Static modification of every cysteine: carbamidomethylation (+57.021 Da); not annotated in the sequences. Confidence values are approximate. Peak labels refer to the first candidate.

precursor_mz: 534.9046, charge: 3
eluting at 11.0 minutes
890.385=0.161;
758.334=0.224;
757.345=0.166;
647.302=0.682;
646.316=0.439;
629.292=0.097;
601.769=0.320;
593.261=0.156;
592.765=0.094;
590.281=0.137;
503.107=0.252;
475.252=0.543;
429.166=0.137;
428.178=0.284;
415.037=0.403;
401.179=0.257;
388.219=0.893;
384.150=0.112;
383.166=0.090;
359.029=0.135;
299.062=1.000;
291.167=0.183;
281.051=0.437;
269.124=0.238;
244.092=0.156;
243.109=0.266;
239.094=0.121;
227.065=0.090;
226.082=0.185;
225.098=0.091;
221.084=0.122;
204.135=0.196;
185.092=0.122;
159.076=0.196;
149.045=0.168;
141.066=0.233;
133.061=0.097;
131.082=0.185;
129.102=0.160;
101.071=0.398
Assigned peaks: y2 204.135, y3 291.167, y4 388.219, y5 475.252, y6 590.281, y7 647.302, y9 890.385, y12 2+ 601.769, b2 159.076, b4 401.179, y1-H2O 129.102, y7-H2O 629.292, y8-H2O 757.345, y8-NH3 758.334, y12-H2O 2+ 592.765, y12-NH3 2+ 593.261, b2-H2O 141.066, b3-H2O 269.124, b4-H2O 383.166, b4-NH3 384.150, a2 131.082, internal PS 185.092, internal QN 243.109, internal QD 244.092, internal PSQD 428.178, immonium Q 101.071
Rank 1: GTQNPSQDQGN[Deamidated]SPSGK (confident)
Modified residues: deamidation on N11; Theoretical neutral mass: 1601.6918 Da; Precursor mass error: +0.1 ppm; Explained intensity: 64%; Bond coverage: 9 of 15; Residues whose order the peaks leave open: G1-T2, Q3-N4, P5-Q7, D8-Q9, G15-K16

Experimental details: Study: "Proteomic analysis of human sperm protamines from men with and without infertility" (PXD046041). Sample: Homo sapiens. Digested with trypsin. Acquired on Orbitrap Fusion Lumos.